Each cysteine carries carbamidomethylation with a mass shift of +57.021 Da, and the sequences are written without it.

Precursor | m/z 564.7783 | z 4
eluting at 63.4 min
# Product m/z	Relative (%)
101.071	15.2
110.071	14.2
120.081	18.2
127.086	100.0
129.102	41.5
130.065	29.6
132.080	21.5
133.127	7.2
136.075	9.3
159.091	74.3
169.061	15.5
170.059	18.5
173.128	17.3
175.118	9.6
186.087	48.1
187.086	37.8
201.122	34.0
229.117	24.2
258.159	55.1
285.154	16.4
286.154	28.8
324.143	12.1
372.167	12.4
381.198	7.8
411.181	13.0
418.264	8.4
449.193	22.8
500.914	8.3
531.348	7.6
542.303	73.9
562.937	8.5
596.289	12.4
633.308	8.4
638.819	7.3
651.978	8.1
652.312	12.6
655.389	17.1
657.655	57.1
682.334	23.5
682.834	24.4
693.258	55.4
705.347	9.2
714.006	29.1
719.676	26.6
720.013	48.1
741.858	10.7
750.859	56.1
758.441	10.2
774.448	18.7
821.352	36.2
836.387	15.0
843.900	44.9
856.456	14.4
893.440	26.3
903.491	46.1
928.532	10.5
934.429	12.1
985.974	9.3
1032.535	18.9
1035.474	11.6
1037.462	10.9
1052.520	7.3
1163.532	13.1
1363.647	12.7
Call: VWGQVWHSIQTLKEDCNR (prob. 0.99)
Mods: only the fixed ones | Molecular formula: C99H150N30O29S | Calculated monoisotopic mass: 2255.0906 Da | Mass error: -2.9 ppm | Intensity explained: 56% | Species: Homo sapiens | Stretches of unproven order: G3-V5, E14-D15, C16-N17
Peak assignments:
101.071  Imm-Q
110.071  Imm-H
159.091  Imm-W
173.128  int. SI-CO
175.118  y1
186.087  int. GQ
201.122  int. SI
258.159  a2
285.154  int. GQV
286.154  b2
324.143  int. WH
372.167  int. WGQ
411.181  y6 2+
449.193  y3
500.914  y12 3+
562.937  y13 3+
638.819  y10 2+
657.655  y16 3+
682.334  y11 2+
682.834  y11 2+ 13C
693.258  y5
719.676  y17 3+
720.013  y17 3+ 13C
741.858  y12-H2O 2+
750.859  y12 2+
821.352  y6
843.900  y13 2+
893.440  b7
934.429  y7
985.974  y16 2+
1035.474  y8
1163.532  y9
1363.647  y11

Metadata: The sample comes from Homo sapiens. Sample details: extract: whole proteome; method: triplex SILAC (light/medium/heavy), basic reversed-phase fractionation, Q Exactive; silac mix: light lenalidomide 1 uM, medium lenalidomide 10 uM, heavy DMSO; fraction: 06. Peptides were generated by digestion with trypsin. Ion dissociation was performed by HCD.